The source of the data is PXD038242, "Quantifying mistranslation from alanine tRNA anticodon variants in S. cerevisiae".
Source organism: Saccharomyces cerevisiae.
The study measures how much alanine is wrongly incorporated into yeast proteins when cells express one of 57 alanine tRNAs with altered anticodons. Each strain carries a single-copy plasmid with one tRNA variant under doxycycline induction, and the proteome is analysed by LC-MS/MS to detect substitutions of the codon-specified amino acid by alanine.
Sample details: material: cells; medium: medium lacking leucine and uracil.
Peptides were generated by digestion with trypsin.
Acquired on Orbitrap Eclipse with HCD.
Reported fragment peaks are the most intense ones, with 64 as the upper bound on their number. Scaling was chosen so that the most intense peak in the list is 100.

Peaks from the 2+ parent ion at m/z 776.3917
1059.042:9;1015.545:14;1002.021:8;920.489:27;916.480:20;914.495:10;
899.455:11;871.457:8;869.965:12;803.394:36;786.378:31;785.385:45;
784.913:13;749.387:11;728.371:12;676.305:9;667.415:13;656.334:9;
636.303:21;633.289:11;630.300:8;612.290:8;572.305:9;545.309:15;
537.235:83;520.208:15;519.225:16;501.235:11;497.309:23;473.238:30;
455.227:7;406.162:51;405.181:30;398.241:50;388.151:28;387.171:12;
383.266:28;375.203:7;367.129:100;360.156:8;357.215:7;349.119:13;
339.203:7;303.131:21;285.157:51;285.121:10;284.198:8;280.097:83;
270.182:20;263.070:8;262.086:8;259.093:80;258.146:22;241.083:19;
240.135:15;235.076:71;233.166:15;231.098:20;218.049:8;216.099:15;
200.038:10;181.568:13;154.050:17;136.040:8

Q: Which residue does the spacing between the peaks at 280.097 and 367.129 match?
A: The step is 87.032; serine (S) has residue mass 87.032 and matches it.

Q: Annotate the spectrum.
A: 367.129: y3 | 537.235: y4 | 280.097: y2 | 259.093: b2 | 235.076: int. SM(+15.99) | 285.157: int. NK(+42.01) | 406.162: b3 | 398.241: int. INK(+42.01) | 785.385: b6-18 | 803.394: b6 | 405.181: int. K(+42.01)SM(+15.99) | 473.238: y4-64 | 383.266: int. K(+42.01)LV | 388.151: b3-18 | 497.309: int. NK(+42.01)LV | 258.146: int. K(+42.01)S | 303.131: y3-64 | 636.303: y5 | 231.098: a2 | 916.480: b7 | 270.182: int. VK(+42.01) | 241.083: b2-18 | 519.225: y4-18 | 545.309: int. FINK(+42.01) | 240.135: int. K(+42.01)S-18 | 520.208: y4-17 | 216.099: y2-64 | 1015.545: b8 | 349.119: y3-18 | 387.171: int. K(+42.01)SM(+15.99)-18 | 749.387: y6 | 501.235: b4-18 | 899.455: b7-17 | 633.289: b5 | 572.305: y5-64 | 284.198: int. K(+42.01)L | 263.070: y2-17 | 262.086: y2-18 | 375.203: int. FIN | 339.203: int. VK(+42.01)S-18 | 357.215: int. VK(+42.01)S

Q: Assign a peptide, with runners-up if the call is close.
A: EEFINK(+42.01)LVK(+42.01)SM(+15.99)N
Match confidence: highly likely, 90%

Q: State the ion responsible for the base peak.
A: The signal at m/z 367.129 corresponds to y3, namely the last 3 residues (SMN), charge 1+.